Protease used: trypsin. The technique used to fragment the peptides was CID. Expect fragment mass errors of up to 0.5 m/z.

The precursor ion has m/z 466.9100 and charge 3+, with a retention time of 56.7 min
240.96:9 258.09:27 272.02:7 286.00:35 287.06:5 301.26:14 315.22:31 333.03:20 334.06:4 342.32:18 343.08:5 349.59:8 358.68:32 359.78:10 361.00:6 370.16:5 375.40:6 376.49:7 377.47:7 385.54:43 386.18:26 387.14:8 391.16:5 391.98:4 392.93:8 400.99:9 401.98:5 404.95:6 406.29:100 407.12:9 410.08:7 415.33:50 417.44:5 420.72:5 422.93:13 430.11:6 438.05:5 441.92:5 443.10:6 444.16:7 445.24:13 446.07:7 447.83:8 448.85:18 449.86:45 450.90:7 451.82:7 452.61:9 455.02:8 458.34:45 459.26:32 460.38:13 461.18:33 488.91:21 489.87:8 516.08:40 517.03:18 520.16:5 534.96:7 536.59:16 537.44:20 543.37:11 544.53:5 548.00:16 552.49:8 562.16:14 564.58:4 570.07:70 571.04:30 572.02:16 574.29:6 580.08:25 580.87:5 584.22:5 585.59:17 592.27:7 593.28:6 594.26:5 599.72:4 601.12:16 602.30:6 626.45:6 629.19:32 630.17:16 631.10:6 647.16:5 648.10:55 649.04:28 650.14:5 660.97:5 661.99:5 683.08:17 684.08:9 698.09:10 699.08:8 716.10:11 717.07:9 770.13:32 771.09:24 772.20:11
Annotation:
  315.22 b5^2
  342.32 y5^2
  358.68 b6^2
  385.54 y6^2
  415.33 b7^2
  422.93 y3
  488.91 b8^2
  516.08 b4 or y8^2
  562.16 b9^2
  570.07 y4
  571.04 y4 13C
  629.19 b5
  630.17 b5 13C
  683.08 y5
  684.08 y5 13C
  716.10 b6
  770.13 y6
Leading candidate: RPDFISIFM(ox)EK, leaning, 80%